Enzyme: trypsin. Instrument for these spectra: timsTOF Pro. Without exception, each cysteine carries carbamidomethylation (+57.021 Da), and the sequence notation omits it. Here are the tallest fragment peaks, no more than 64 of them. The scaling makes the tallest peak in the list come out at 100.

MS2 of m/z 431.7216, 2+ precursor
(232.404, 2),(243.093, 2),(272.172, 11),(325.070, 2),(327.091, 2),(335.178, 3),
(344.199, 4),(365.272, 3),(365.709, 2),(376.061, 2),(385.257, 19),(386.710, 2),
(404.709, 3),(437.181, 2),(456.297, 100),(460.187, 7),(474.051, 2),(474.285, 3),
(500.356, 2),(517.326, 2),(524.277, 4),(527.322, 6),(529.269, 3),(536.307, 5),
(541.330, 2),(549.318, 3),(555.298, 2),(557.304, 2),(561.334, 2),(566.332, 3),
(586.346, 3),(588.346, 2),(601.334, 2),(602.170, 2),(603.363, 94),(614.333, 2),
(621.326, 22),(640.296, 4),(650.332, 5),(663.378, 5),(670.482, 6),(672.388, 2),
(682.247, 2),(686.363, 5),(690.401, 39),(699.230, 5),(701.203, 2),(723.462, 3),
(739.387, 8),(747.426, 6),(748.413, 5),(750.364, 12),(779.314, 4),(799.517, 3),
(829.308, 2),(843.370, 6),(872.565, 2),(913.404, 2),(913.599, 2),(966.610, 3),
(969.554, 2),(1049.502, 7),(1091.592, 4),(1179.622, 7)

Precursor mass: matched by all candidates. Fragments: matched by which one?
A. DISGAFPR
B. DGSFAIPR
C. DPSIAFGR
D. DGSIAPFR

DGSFAIPR, labeled B. Match counts for b and y ions: 2 for A, 6 for B, 1 for C and 3 for D.

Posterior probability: 0.90
Annotated peaks:
272.172 y2
385.257 y3
456.297 y4
460.187 b5-H2O
586.346 y5-NH3
603.363 y5
672.388 y6-H2O
690.401 y6
747.426 y7